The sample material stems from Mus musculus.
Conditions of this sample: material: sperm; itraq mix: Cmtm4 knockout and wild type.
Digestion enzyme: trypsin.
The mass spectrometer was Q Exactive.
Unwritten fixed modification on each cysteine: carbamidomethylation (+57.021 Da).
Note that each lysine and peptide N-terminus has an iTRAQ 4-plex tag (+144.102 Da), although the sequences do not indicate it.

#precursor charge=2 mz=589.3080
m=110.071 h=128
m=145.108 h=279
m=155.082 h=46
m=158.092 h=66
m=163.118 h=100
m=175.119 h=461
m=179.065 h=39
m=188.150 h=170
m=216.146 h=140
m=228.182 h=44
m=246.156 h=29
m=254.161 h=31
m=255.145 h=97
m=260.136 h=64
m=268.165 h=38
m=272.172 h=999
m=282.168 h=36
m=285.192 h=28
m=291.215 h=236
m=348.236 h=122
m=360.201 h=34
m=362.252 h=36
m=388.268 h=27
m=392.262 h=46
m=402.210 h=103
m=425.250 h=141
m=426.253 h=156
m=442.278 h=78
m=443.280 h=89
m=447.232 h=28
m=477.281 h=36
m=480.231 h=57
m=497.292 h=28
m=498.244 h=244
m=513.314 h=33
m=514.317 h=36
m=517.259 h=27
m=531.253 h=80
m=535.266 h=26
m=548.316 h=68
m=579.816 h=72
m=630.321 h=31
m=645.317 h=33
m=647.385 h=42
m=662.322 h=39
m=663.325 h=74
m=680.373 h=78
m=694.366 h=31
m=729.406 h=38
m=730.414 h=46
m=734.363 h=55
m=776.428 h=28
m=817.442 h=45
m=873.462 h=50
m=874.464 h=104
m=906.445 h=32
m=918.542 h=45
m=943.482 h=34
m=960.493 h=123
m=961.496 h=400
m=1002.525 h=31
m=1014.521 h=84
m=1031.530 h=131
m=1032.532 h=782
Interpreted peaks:
  110.07 imm(H)
  145.11 intact tag
  158.09 y1-NH3
  175.12 y1
  254.16 y2-H2O
  255.15 y2-NH3
  272.17 y2
  282.17 b1
  480.23 b3-H2O
  498.24 b3
  680.37 y6
  694.37 b5
  906.45 b7
Proposed peptide: HTDPVPDPR (confident, 98%)
Elemental formula: C48[13C]3H80N15[15N]O16 | Calculated mass: 1176.6009 Da | Explained intensity: 37% | Cleavages seen: 5 of 8 | Measured neutral mass: 1176.601 Da